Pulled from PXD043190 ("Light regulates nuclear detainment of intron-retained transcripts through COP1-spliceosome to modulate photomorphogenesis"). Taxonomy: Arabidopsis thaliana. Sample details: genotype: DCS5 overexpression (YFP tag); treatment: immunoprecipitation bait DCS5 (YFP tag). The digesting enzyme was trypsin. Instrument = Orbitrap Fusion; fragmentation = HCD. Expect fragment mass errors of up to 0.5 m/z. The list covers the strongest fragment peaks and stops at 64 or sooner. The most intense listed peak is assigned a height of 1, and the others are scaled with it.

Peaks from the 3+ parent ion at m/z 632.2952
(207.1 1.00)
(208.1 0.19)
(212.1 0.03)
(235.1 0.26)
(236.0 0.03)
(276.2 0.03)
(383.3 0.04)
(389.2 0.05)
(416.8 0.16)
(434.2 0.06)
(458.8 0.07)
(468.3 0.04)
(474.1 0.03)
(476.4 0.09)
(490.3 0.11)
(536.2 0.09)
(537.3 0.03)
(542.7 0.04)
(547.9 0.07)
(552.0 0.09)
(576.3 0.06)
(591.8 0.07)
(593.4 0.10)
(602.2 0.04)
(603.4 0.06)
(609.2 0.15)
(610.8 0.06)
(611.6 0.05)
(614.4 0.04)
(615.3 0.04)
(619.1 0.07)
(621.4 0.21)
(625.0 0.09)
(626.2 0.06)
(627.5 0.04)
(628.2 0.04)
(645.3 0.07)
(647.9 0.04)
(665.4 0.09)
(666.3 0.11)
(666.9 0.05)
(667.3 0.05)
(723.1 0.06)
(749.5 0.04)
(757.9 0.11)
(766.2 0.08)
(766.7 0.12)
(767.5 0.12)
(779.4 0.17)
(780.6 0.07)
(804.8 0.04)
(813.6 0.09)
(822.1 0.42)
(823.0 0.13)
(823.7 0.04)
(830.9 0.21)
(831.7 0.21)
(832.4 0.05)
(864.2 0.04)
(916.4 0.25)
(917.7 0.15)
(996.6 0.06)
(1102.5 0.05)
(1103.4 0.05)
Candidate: SFESLDNWHNEFLTR
Conf.: confident, 99%
Modifications: none | Calculated mass: 1893.8646 Da | Precursor error: -0.4 ppm | Explained intensity: 50% | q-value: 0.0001 | From protein: Ras-related protein RABG3b (RABG3B, O04157) | Protein's organism: Arabidopsis thaliana | Observed mass: 1893.864 Da | Order not fixed by the main ion series: S1-F2, S4-L5, E11-F12, T14-R15
Fragment assignments: 207.1 [a(2)]; 822.1 [y(13)-H2O²⁺]; 235.1 [b(2)]; 916.4 [y(7)]; 830.9 [y(13)²⁺]; 779.4 [y(6)]; 609.2 [y(9)²⁺]; 766.7 [y(12)²⁺]; 490.3 [b(8)²⁺]; 666.3 [y(10)²⁺]; 536.2 [y(4) or a(5)]; 665.4 [y(5)]; 552.0 [y(8)²⁺]; 458.8 [y(7)²⁺]; 780.6 [y(6) isotope]; 1102.5 [y(8)]; 389.2 [y(3)]; 276.2 [y(2)]